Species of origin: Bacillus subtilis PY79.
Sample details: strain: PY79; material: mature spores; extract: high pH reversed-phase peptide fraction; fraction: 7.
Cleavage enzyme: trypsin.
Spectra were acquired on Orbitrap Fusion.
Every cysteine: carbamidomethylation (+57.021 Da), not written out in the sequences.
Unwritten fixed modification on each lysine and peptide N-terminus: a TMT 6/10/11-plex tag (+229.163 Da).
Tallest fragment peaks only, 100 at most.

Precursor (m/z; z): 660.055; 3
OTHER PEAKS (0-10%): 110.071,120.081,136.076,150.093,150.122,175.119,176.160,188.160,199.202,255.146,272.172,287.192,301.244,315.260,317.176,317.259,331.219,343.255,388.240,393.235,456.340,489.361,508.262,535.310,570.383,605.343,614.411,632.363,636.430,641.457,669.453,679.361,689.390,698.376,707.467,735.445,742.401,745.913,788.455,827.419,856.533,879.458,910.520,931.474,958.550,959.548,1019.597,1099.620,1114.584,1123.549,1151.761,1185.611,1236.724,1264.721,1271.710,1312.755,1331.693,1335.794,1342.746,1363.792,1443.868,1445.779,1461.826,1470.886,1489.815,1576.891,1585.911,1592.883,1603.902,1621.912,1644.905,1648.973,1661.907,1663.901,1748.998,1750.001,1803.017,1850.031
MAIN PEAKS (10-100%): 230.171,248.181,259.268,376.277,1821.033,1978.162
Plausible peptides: {"GTFYESKAFIK": "90%"}
Molecular formula: C86[13C]12H151N16[15N]3O23
Bonds covered: 9 of 10
From protein: D-alanyl-D-alanine carboxypeptidase DacB (dacB, P35150)
Protein positions: 283-293
Protein's organism: Bacillus subtilis
Neutral mass: 1977.143 Da
Annotated peaks: 376.277 (y1) | 489.361 (y2) | 636.430 (y3) | 707.467 (y4) | 1151.761 (y6) | 1443.868 (y8) | 287.192 (b1) | 388.240 (b2) | 535.310 (b3) | 698.376 (b4) | 827.419 (b5) | 1271.710 (b7) | 1342.746 (b8) | 1489.815 (b9) | 1461.826 (a9) | 1978.162 (parent) | 120.081 (Imm-F) | 136.076 (Imm-Y) | 230.171 (intact tag)
Likely co-fragmented peptide: LINVWGADHHGYIPR (3+), giving 175.119 (y1) | 272.172 (y2) | 456.340 (b2) | 570.383 (b3) | 605.343 (y5) | 669.453 (b4) | 742.401 (y6) | 879.458 (y7)